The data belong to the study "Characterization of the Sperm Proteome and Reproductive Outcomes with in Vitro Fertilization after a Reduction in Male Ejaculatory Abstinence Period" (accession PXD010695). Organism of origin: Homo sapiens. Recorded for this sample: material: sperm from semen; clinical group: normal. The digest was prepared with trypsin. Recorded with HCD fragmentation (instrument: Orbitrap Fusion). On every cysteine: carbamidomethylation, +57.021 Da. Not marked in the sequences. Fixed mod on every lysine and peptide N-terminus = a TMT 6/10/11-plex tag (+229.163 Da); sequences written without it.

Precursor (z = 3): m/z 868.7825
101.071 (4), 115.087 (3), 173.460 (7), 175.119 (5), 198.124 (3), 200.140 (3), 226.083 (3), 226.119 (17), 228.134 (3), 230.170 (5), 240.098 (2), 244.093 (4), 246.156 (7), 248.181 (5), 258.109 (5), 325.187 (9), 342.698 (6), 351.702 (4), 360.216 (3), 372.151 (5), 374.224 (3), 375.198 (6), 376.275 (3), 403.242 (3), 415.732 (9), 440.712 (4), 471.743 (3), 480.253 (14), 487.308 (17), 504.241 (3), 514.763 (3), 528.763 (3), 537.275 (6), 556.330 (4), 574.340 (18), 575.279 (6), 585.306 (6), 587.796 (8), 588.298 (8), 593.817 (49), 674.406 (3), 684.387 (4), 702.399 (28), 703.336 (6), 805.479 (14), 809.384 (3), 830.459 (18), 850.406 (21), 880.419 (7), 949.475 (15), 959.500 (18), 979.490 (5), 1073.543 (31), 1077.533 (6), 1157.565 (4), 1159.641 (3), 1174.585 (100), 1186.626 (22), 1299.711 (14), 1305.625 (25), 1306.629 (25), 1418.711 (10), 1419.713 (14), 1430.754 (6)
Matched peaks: 101.07 (immonium Q), 175.12 (y1), 198.12 (internal PQ-CO), 200.14 (internal NL-CO), 226.08 (internal EN-H2O), 226.12 (internal PQ), 228.13 (internal NL), 230.17 (tag ion), 240.10 (internal QE-H2O), 244.09 (internal EN), 246.16 (y2), 258.11 (internal QE), 325.19 (internal PQV), 372.15 (internal QEN), 374.22 (b2), 375.20 (y3), 487.31 (b3), 504.24 (y4), 556.33 (b4-H2O), 574.34 (b4), 575.28 (y5), 587.80 (y10^2+), 588.30 (y10^2+ iso1), 674.41 (a5), 684.39 (b5-H2O), 702.40 (b5), 703.34 (y6), 830.46 (b6), 850.41 (y7), 949.48 (y8), 959.50 (b7), 1073.54 (b8), 1077.53 (y9), 1157.57 (y10-NH3), 1174.59 (y10), 1186.63 (b9), 1299.71 (b10), 1305.63 (y11), 1306.63 (y11 iso1), 1418.71 (y12), 1419.71 (y12 iso1), 1430.75 (b11)
Proposed sequence: GSLSQQENLLMPQVFQAEEAR, probability 0.99
PTMs: only the fixed ones | Chemical formula: C109[13C]4H183N30[15N]O37S | Theoretical neutral mass: 2603.3216 Da | Precursor error: +1.5 ppm | Cleavages seen: 19 of 20 | Source protein: Radial spoke head protein 6 homolog A (RSPH6A, Q9H0K4) | Residues: 61-81 | Taxon: Homo sapiens | Observed mass: 2603.326 Da | Residues the ladder does not order: G1-S2
Likely co-fragmented peptide: YAACNAVGQMATDFAPGFQK (3+), giving 376.28 (y1), 805.48 (y5), 809.38 (b5), 880.42 (b6), 979.49 (b7)